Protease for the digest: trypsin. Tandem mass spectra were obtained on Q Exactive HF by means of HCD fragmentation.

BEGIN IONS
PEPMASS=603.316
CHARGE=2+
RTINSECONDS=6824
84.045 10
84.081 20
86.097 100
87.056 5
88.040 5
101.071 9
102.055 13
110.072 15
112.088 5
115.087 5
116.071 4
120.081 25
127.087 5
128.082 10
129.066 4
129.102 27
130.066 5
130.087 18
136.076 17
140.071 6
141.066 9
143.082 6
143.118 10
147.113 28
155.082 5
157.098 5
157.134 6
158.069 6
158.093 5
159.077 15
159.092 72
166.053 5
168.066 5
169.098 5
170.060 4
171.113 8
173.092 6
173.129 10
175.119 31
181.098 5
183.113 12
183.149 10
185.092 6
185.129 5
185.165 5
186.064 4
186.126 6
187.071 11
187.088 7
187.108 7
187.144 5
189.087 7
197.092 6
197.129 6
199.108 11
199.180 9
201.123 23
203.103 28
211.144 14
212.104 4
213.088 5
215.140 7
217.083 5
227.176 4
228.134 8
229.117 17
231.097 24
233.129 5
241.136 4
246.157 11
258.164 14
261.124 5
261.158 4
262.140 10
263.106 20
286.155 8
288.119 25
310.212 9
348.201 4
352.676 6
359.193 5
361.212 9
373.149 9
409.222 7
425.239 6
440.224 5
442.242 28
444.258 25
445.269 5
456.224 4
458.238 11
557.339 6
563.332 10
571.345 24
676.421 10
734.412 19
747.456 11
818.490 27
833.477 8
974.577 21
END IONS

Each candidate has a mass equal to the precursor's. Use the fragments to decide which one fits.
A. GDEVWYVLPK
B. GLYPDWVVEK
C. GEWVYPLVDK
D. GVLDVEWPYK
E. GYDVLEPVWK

Candidate C: GEWVYPLVDK. Matched b and y ions stand at 1 for A, 2 for B, 8 for C, 2 for D and 1 for E.

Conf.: 99%
What each peak is: 86.097 immonium L/I, 159.092 immonium W, 147.113 y1, 129.102 y1-H2O, 571.345 y5, 84.081 immonium K-NH3, 734.412 y6, 130.087 y1-NH3, 136.076 immonium Y, 159.077 a2, 102.055 immonium E, 187.071 b2, 84.045 immonium E-H2O, 262.140 y2, 373.149 b3, 361.212 y3, 310.212 int PLV, 833.477 y7, 425.239 int PLVD, 359.193 y6-NH3 2+, 88.040 immonium D